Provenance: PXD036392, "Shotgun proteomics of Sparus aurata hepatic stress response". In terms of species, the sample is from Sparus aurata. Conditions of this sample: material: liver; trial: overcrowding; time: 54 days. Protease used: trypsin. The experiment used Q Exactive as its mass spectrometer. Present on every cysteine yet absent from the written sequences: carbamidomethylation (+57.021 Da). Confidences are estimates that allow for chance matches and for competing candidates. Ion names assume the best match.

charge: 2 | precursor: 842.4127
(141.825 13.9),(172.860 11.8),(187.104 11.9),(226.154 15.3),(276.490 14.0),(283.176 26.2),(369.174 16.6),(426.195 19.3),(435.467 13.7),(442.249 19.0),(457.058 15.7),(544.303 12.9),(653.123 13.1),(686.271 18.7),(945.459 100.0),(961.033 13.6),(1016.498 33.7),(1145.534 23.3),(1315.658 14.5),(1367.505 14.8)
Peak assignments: 945.459 y11; 1016.498 y12; 1145.534 y13; 426.195 b5; 369.174 internal PGVD
Match: GPGVDIEAPGTGGGGSDLK [60%]; alternatively anything else [40%]
Observed mass: 1682.811 Da